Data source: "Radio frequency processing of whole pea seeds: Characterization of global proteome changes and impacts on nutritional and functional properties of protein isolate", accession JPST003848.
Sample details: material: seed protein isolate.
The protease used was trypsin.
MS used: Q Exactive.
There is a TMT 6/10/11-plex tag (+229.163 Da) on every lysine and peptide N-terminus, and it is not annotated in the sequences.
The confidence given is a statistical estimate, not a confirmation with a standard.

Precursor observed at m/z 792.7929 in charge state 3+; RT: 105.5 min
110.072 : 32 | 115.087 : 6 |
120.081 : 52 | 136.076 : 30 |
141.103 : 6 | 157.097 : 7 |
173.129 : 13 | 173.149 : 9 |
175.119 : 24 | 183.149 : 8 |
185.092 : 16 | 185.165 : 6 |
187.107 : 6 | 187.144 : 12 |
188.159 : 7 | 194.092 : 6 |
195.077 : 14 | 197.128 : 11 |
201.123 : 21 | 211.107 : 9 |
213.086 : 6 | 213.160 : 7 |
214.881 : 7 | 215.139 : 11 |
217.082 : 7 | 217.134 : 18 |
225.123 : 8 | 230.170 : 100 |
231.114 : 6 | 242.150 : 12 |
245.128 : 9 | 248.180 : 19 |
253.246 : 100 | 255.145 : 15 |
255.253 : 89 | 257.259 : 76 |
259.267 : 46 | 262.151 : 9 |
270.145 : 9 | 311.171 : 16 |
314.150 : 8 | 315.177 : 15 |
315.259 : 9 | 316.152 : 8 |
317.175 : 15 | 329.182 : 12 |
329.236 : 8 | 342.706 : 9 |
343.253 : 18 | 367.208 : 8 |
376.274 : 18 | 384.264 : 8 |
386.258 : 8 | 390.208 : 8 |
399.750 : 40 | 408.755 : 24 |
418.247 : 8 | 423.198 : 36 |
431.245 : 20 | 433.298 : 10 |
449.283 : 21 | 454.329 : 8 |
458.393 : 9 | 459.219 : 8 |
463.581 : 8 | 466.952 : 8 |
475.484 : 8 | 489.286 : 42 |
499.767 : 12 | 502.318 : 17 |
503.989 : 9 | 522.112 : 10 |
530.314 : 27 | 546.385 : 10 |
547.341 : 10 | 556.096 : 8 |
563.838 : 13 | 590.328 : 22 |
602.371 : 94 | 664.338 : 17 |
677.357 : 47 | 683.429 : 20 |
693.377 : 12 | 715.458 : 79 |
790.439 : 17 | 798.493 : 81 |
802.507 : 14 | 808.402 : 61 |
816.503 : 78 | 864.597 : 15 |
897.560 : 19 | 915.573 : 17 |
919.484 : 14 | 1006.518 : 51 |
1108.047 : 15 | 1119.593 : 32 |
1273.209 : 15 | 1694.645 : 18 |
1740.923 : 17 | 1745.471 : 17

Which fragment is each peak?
{"y1": 175.119, "whole tag": 230.170, "y2-17": 245.128, "y2": 262.151, "int(TVQ-18)": 311.171, "int(TVQ)": 329.182, "y3": 390.208, "b2": 418.247, "b3": 489.286, "y5": 590.328, "b4": 602.371, "y6": 677.357, "b5": 715.458, "y7": 790.439, "b6-18": 798.493, "b6": 816.503, "b7-18": 897.560, "b7": 915.573, "y8": 919.484, "y9": 1006.518, "y10": 1119.593}

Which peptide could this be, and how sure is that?
TSALLTVQTLLSELSSLQSR 99%

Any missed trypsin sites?
Count: 0.

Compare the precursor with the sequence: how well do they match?
m/z (calc) = 792.7898; error = +4.0 ppm.

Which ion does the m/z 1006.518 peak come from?
The ion observed at m/z 1006.518 is y9. It represents the last 9 residues (SELSSLQSR), charge 1+.